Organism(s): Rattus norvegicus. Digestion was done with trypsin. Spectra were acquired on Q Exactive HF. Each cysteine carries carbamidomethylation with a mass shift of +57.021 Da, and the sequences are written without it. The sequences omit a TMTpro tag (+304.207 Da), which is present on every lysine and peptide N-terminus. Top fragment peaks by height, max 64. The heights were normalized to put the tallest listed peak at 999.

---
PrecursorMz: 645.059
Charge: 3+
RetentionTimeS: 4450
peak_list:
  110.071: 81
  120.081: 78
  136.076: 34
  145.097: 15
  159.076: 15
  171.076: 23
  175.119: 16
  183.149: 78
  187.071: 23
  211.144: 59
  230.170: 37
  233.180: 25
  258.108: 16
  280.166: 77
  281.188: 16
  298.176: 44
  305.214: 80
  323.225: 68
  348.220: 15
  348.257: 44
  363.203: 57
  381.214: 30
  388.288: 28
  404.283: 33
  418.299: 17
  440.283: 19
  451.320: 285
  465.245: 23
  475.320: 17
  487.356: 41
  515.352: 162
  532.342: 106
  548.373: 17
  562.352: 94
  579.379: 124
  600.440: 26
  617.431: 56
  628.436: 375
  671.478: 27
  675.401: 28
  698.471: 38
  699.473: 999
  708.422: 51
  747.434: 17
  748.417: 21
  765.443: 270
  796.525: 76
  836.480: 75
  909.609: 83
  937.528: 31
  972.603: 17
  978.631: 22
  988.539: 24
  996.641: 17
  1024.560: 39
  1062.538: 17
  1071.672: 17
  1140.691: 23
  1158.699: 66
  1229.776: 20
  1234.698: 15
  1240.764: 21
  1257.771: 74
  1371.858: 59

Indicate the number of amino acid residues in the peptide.
Its length is 13 residues.

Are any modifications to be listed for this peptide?
None to report.

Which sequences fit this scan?
PILAPLSTAGEQK (confidence 0.99)

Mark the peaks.
451.32: y1; 579.38: y2; 708.42: y3; 765.44: y4; 836.48: y5; 937.53: y6; 1024.56: y7; 1234.70: y9; 515.35: b2; 628.44: b3; 699.47: b4; 796.53: b5; 909.61: b6; 996.64: b7; 562.35: y2-NH3; 747.43: y4-H2O; 748.42: y4-NH3; 978.63: b7-H2O; 487.36: a2; 600.44: a3; 671.48: a4; 159.08: int GE-CO; 183.15: int PL-CO; 187.07: int GE; 211.14: int PL; 258.11: int EQ; 280.17: int PLS-H2O; 298.18: int PLS; 305.21: whole tag

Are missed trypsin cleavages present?
No missed sites.

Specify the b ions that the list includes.
b2, b3, b4, b5, b6 and b7.

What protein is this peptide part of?
Phosphatidylinositol 4,5-bisphosphate 5-phosphatase A (Inpp5j, Q9JMC1), residues 84 to 96.

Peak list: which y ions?
y1, y2, y3, y4, y5, y6, y7 and y9.